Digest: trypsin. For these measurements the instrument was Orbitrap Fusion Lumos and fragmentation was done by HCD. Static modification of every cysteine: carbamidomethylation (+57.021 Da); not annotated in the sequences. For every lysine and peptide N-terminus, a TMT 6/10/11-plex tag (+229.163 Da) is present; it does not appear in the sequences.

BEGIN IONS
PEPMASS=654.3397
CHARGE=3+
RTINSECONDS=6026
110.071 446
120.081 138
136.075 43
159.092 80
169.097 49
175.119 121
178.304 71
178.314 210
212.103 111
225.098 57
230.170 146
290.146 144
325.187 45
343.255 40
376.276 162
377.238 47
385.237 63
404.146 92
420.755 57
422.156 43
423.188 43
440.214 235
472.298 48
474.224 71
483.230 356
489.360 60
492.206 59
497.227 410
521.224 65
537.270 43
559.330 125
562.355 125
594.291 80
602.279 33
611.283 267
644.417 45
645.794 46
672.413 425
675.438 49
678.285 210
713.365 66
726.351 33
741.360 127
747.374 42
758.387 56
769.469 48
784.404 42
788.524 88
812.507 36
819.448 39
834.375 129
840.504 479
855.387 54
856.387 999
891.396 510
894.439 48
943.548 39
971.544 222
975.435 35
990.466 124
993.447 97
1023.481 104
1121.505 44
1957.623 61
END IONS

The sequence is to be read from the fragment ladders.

The precursor ion at m/z 654.3397 carries charge 3+, so its neutral mass is 1959.997 Da.

The y series is read from the C-terminus and starts from water plus a proton (19.018):
y1 175.119: +156.101 = R
y2 290.146: +115.027 = D
y4 492.206: +202.060 = possibly A + M, or D + S (order not shown)
y5 678.285: +186.079 = W
y ion 834.375: +156.090 = possibly R, or G + V (order not shown)
y ion 891.396: +57.021 = G
y ion 990.466: +99.070 = V
y ion 1121.505: +131.039 = M
Delta mass, final y ion to intact peptide (MH+): 839.50 = a gap of unknown composition

b-ion ladder, read starting at the N-terminus, from a single proton (1.007):
b1 343.255: +342.248 = L/I with the terminal +229.16
b2 472.298: +129.043 = E
b3 559.330: +87.032 = S
b4 672.413: +113.083 = L/I
b5 769.469: +97.056 = P
b6 840.504: +71.035 = A
b7 971.544: +131.040 = M

Result: LESLPAMVG[gap 156.090]W[gap 202.060]DR, incomplete where a mass is shown. I and L are not distinguished.

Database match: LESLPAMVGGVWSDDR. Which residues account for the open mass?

The gap of 156.090 is GV, calculated 156.090.
The gap of 202.060 is SD, calculated 202.059.
Its calculated mass is 1959.993 Da, and the precursor gives 1959.997.

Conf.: 0.99
Fragment annotation:
  175.119 y1
  290.146 y2
  492.206 y4
  678.285 y5
  834.375 y7
  891.396 y8
  990.466 y9
  1121.505 y10
  343.255 b1
  472.298 b2
  559.330 b3
  672.413 b4
  769.469 b5
  840.504 b6
  971.544 b7
  644.417 a4
  812.507 a6
  943.548 a7
  159.092 immonium W
  230.170 intact tag